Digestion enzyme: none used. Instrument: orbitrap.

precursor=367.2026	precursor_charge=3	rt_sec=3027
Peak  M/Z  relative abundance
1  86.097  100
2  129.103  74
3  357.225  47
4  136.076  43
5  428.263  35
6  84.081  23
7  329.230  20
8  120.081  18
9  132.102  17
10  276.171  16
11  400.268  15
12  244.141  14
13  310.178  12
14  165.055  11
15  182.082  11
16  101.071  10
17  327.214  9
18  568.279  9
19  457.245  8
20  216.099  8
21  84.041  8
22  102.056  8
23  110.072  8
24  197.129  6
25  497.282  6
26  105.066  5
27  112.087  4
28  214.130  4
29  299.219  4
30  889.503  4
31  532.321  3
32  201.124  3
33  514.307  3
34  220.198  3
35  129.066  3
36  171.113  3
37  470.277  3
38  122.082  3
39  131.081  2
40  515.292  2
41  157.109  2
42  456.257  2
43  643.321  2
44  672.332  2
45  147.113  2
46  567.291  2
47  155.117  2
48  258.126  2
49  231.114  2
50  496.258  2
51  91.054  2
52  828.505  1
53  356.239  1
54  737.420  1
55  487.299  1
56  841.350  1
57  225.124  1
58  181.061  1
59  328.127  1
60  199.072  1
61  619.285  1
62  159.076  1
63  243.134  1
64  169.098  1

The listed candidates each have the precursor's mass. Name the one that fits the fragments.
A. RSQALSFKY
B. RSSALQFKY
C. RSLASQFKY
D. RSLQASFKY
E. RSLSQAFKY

The answer is C. Ion types: b and y; matched: 4 for A, 5 for B, 8 for C, 5 for D and 5 for E.

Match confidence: very high, 99%
Annotated peaks: L/I immonium (86.097), b3 (357.225), Y immonium (136.076), b4 (428.263), K-NH3 immonium (84.081), a3 (329.230), F immonium (120.081), internal FK (276.171), a4 (400.268), b2 (244.141), y2 (310.178), y1 (182.082), Q immonium (101.071), y4-NH3 (568.279), y3 (457.245), internal SQ (216.099), b5-H2O (497.282), R-NH3 immonium (112.087), internal SL (201.124), internal AS-CO (131.081), b5 (515.292), y5 (672.332), y4-H2O (567.291), a5 (487.299), internal AS (159.076)